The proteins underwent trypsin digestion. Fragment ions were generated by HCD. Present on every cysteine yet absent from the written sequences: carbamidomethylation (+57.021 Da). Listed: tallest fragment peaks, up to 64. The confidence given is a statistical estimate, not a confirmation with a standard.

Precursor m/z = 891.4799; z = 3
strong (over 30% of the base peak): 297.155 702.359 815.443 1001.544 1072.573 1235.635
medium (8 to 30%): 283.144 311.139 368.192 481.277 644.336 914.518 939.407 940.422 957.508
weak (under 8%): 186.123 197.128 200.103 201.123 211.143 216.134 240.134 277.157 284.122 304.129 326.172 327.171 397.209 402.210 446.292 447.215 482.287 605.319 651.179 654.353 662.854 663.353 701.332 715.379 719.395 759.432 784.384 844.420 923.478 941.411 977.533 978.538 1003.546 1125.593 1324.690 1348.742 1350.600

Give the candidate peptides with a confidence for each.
{"SKQNWSLLPAQAIYASVLPGELMR": "very strong"}

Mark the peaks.
- 200.103: internal AQ
- 201.123: internal SL
- 211.143: internal LP
- 216.134: b(2)
- 284.122: internal PGE
- 297.155: internal PAQ
- 327.171: b(3)-NH3
- 368.192: internal PAQA
- 397.209: internal LPGE
- 402.210: y(3)-NH3
- 481.277: internal PAQAI
- 605.319: y(5)
- 644.336: internal PAQAIY
- 654.353: b(12)-NH3^2
- 662.854: b(12)^2
- 663.353: b(12)^2+i
- 702.359: y(6)
- 719.395: b(13)^2
- 815.443: y(7)
- 844.420: b(7)
- 914.518: y(8)
- 957.508: b(8)
- 977.533: b(18)-NH3^2
- 1001.544: y(9)
- 1072.573: y(10)
- 1125.593: b(10)
- 1235.635: y(11)
- 1324.690: b(12)
- 1348.742: y(12)